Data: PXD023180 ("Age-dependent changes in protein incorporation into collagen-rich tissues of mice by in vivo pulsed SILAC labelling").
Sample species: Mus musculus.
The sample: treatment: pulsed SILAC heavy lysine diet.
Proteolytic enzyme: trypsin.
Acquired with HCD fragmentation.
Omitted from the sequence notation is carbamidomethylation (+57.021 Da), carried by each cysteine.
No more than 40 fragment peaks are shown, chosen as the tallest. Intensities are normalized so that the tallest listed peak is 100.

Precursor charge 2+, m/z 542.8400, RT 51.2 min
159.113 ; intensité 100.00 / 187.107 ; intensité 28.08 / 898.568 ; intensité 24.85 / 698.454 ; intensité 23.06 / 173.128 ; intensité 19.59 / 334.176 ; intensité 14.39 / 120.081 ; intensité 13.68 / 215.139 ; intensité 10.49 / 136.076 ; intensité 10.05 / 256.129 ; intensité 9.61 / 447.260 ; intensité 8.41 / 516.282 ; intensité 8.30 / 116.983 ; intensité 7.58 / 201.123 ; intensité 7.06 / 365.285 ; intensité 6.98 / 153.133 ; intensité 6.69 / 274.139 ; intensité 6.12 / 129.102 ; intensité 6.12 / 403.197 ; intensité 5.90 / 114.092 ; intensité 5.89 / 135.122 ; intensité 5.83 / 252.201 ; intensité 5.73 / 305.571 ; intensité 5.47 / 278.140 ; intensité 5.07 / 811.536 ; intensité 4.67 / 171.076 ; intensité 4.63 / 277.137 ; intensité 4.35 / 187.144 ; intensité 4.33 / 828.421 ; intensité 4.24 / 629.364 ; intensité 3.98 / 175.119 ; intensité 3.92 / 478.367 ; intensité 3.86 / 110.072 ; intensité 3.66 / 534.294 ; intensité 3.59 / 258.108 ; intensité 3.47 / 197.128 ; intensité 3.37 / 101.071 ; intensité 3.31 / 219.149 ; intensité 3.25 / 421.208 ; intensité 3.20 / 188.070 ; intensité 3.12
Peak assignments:
153.13 y1
252.20 y2
365.29 y3
478.37 y4
698.45 y6
811.54 y7
898.57 y8
187.11 b2
274.14 b3
135.12 y1-18
256.13 b3-18
159.11 a2
173.13 int. SI-28
201.12 int. SI
334.18 int. IGY
421.21 int. SIGY
447.26 int. IGYL
136.08 immonium Y
Peptide call: SVSIGYLLVK(+6)
How sure: near certain
Could also be: n/a
PTMs: a heavy SILAC label on K10
Elemental formula: C45[13C]6H87N11O14
Monoisotopic mass: 1083.6635 Da
Intensity explained: 71%
Bonds covered: 7 of 9
Species: Mus musculus
Neutral mass: 1083.665 Da
Residues the ladder does not order: S1-V2, G5-Y6